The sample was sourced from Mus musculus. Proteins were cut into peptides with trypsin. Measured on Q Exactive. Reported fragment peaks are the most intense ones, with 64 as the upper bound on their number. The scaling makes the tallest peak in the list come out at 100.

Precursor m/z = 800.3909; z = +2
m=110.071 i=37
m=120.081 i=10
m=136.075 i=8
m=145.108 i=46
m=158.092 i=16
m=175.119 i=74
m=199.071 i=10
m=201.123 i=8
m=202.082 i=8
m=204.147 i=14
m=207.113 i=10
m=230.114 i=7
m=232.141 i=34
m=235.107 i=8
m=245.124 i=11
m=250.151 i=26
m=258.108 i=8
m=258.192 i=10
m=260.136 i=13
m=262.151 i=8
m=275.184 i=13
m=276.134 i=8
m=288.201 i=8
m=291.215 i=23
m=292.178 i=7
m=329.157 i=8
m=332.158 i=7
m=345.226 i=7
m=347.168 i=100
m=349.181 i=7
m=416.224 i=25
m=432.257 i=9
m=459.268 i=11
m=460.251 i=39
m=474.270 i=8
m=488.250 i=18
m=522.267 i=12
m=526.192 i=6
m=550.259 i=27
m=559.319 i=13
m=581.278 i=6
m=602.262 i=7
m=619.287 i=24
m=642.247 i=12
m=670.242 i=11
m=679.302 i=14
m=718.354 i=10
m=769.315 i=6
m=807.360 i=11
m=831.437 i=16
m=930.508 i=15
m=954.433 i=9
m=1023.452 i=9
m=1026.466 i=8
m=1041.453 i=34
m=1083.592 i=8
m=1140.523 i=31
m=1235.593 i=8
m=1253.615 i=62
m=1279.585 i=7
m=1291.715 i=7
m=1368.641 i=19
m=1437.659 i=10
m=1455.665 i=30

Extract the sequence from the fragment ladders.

The neutral mass is 1598.767 Da for the 2+ precursor at m/z 800.3909.

y ladder as read from the C-terminus, with water plus a proton (19.018) as the base:
y1 175.119: +156.101 = R
y2 262.151: +87.032 = S
y3 349.181: +87.030 = S
y5 550.259: +201.078 = a gap that could be N + S
y6 679.302: +129.043 = E
y7 807.360: +128.058 = Q
y8 954.433: +147.073 = F
y9 1041.453: +87.020 = S
y10 1140.523: +99.070 = V
y11 1253.615: +113.092 = L/I
y12 1368.641: +115.026 = tentatively D
Difference between MH+ and the last y ion: 231.13 = S with the terminal +144.10

b series read N-terminus first; origin at a proton (1.007):
b1 232.141: +231.134 = S with the terminal +144.10
b2 347.168: +115.027 = tentatively D
b3 460.251: +113.083 = L/I
b4 559.319: +99.068 = V

These singly charged ions give only part of the sequence: [iTRAQ4plex]-S[gap 115.027]LVSFQE[gap 201.078]SSR. L = Leu or Ile.

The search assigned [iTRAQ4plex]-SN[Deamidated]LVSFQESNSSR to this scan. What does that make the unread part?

- N[Deamidated]: calculated 115.027, observed 115.027
- SN: calculated 201.075, observed 201.078
Calculated mass 1598.766 Da; observed 1598.767 Da.

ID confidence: 99%
Matched peaks: 120.08 F immonium | 145.11 whole tag | 158.09 y1-NH3 | 175.12 y1 | 202.08 int. SN | 204.15 a1 | 207.11 int. SF-CO | 230.11 int. QE-CO | 232.14 b1 | 235.11 int. SF | 245.12 y2-NH3 | 258.11 int. QE | 262.15 y2 | 276.13 int. FQ | 329.16 b2-H2O | 332.16 y3-NH3 | 347.17 b2 | 349.18 y3 | 432.26 a3 | 460.25 b3 | 550.26 y5 | 559.32 b4 | 679.30 y6 | 807.36 y7 | 954.43 y8 | 1023.45 y9-H2O | 1041.45 y9 | 1140.52 y10 | 1235.59 y11-H2O | 1253.62 y11 | 1368.64 y12